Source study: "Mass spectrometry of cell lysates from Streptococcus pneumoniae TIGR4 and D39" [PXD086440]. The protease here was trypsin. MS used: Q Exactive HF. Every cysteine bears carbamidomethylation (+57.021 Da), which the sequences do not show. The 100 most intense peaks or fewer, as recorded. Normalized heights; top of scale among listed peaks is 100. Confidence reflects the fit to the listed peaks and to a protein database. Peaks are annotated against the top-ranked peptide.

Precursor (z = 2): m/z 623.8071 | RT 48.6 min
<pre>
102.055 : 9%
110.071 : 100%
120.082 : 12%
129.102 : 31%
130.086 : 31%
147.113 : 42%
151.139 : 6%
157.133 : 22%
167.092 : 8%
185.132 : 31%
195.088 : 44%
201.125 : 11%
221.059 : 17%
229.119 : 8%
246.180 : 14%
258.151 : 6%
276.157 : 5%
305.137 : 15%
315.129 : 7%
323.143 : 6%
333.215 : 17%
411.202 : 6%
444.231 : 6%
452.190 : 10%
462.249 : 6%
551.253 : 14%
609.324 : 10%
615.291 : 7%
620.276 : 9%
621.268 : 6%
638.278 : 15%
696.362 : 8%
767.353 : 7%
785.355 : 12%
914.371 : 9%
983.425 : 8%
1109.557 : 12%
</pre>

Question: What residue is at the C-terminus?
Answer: The residue is lysine (K).

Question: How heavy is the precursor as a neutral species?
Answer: 1245.600 Da, the result of (m/z minus 1.00728) times 2.

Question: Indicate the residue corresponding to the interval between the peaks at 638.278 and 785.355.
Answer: The residue mass of phenylalanine (F) is 147.068, which matches the gap of 147.077.

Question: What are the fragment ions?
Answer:
y(1) +K 147.113
y(2) +V 246.180
y(3) +S 333.215
y(4) +E 462.249
y(5) +F 609.324
y(6) +S 696.362
y(10) 1109.557
b(2) +HG 195.088
b(3) +Q 323.143
b(4) +E 452.190
b(5) +V 551.253
b(6) +S 638.278
b(7) +F 785.355
y(1)-H2O 129.102
y(1)-NH3 130.086
b(3)-H2O 305.137
b(6)-H2O 620.276
b(6)-NH3 621.268
b(7)-H2O 767.353
b(9)-H2O 983.425
a(2) 167.092
p-NH3²⁺ 615.291
int EV-CO 201.125
int EV 229.119
int GQE 315.129
imm(E) 102.055
imm(H) 110.071
imm(F) 120.082

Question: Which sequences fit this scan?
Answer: HGQEVSFESVK
Estimated confidence: 0.99

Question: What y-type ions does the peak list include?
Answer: y1, y2, y3, y4, y5, y6 and y10.

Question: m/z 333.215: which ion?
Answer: m/z 333.215 is labelled y(3), which refers to the last 3 residues (SVK), charge 1+.

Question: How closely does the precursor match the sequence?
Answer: The theoretical m/z is 623.8068, which gives an error of +0.5 ppm.

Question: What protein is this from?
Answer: Iron-compound ABC transporter, iron-compound-binding protein (SPD_1652, A0A0H2ZMC3, Streptococcus pneumoniae), residues 238 to 248.